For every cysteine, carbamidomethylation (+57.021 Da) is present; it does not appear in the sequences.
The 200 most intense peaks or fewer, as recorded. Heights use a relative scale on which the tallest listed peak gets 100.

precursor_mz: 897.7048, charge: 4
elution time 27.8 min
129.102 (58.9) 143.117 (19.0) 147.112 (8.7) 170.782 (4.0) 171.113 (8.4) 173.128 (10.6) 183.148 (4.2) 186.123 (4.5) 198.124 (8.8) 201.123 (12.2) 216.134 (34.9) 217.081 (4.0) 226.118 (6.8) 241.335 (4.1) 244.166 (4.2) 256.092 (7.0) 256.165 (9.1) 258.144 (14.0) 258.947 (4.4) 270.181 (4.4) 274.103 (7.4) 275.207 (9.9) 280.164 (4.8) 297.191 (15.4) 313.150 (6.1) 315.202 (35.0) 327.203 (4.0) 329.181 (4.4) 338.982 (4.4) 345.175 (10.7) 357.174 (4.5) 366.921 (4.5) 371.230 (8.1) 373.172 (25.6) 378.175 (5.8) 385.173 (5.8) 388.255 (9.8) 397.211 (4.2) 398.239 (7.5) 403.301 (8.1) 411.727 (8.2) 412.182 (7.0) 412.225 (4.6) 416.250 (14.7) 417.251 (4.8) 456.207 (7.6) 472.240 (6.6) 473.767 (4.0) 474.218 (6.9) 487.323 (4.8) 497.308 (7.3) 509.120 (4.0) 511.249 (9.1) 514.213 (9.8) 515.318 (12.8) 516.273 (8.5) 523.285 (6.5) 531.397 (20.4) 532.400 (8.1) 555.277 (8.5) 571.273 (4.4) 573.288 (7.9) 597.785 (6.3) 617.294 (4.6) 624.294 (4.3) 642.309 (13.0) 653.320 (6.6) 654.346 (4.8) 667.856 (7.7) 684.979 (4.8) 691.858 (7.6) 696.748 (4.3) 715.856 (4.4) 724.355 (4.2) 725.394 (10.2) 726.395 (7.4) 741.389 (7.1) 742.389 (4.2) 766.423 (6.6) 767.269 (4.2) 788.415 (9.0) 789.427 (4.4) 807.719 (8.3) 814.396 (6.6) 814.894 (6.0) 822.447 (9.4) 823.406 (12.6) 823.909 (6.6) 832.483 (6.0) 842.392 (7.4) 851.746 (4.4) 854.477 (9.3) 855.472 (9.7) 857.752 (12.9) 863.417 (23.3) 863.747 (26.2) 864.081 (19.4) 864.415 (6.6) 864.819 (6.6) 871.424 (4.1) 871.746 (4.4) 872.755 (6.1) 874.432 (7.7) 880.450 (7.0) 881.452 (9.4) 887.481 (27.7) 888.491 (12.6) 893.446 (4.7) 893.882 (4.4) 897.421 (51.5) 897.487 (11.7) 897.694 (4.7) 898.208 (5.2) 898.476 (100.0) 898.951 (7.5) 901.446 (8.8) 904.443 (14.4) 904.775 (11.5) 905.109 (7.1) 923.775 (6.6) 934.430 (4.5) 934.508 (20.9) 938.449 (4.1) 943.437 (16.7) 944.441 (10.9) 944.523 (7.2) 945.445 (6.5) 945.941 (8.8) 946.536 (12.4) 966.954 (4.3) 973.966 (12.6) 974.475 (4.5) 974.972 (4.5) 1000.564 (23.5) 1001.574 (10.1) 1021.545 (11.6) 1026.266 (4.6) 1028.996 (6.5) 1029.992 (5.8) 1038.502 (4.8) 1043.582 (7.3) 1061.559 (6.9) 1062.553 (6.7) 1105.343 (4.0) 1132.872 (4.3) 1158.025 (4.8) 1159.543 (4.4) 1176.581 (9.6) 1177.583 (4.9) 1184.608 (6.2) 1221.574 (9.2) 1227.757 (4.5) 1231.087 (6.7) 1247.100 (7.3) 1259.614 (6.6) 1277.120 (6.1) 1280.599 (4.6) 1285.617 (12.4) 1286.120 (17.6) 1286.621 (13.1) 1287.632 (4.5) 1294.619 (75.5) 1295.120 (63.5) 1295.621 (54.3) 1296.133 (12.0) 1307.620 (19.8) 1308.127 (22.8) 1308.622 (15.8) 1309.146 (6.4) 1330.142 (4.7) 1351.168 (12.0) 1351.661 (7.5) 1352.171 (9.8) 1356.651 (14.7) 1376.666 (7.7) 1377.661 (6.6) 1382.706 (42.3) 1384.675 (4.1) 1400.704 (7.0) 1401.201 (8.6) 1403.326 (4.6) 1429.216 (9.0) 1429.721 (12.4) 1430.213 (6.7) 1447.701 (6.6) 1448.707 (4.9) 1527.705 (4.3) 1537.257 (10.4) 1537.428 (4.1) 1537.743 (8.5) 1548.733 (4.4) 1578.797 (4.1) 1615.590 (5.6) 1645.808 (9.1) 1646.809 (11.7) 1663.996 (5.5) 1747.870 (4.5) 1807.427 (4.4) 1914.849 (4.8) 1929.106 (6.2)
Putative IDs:
#1 SKVTVDTGVIPASEEKAETPTAAEDDNEGDKKKK (99%)
Calculated mass: 3586.7850 Da | Protein's organism: Homo sapiens | Measured neutral mass: 3586.790 Da | Order taken from the database: S1-K2, D6-T7, P11-K16, E18-T19, E28-D30
Explained peaks: y(1)-H2O (129.10) | y(1) (147.11) | int(VT-CO) (173.13) | b(2)-H2O (198.12) | int(VT) (201.12) | b(2) (216.13) | int(DT) (217.08) | int(DTG-H2O) (256.09) | int(EK) (258.14) | int(GVI) (270.18) | int(DTG) (274.10) | y(2) (275.21) | b(3)-H2O (297.19) | b(3) (315.20) | int(EKA) (329.18) | int(TGVI) (371.23) | int(VDTG) (373.17) | int(PASE) (385.17) | a(4) (388.26) | b(4)-H2O (398.24) | y(3) (403.30) | b(4) (416.25) | b(4) 13C (417.25) | y(8)²⁺ (473.77) | int(SEEK) (474.22) | a(5) (487.32) | b(5)-H2O (497.31) | int(PASEE) (514.21) | b(5) (515.32) | y(4) (531.40) | y(4) 13C (532.40) | int(PASEEK) (642.31) | y(11)²⁺ (653.32) | y(13)²⁺ (724.36) | b(8) (788.42) | y(15)-H2O²⁺ (814.40) | y(15)-H2O²⁺ 13C (814.89) | y(15)²⁺ (823.41) | y(15)²⁺ 13C (823.91) | y(7) (832.48) | y(24)³⁺ (863.42) | y(24)³⁺ 13C (863.75) | y(24)³⁺ 13C2 (864.08) | y(24)³⁺ 13C3 (864.42) | b(9) (887.48) | b(9) 13C (888.49) | prec-NH3⁴⁺ (893.45) | y(17)²⁺ (938.45) | y(8) (946.54) | y(18)²⁺ (973.97) | y(18)²⁺ 13C (974.48) | y(18)²⁺ 13C2 (974.97) | b(10) (1000.56) | b(10) 13C (1001.57) | y(19)-H2O²⁺ (1029.00) | y(9) (1061.56) | y(9) 13C (1062.55) | y(10)-NH3 (1159.54) | y(10) (1176.58) | y(10) 13C (1177.58) | y(24)-H2O²⁺ (1285.62) | y(24)-H2O²⁺ 13C (1286.12) | y(24)-H2O²⁺ 13C2 (1286.62) | y(24)²⁺ (1294.62) | y(24)²⁺ 13C (1295.12) | y(24)²⁺ 13C2 (1295.62) | y(24)²⁺ 13C3 (1296.13) | y(25)²⁺ (1351.17) | y(25)²⁺ 13C (1351.66) | y(25)²⁺ 13C2 (1352.17) | y(12) (1376.67) | y(12) 13C (1377.66) | y(26)²⁺ (1400.70) | y(26)²⁺ 13C (1401.20) | y(27)²⁺ (1429.22) | y(27)²⁺ 13C (1429.72) | y(27)²⁺ 13C2 (1430.21) | y(13) (1447.70) | y(13) 13C (1448.71) | y(29)²⁺ (1537.26) | y(14) (1548.73) | y(15) (1645.81) | y(15) 13C (1646.81)

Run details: The sample material stems from Homo sapiens. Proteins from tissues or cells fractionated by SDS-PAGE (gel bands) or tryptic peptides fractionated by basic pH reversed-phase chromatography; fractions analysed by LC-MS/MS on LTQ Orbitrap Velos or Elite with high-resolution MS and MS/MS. Experimental condition: clinical group: histologically normal; time: fetal; material: ovary; extract: basic reversed-phase peptide fractionation; method: basic reversed-phase fractionation, LTQ Orbitrap Elite; fraction: 19. Digestion of the proteins employed trypsin. For these spectra the fragmentation method was HCD.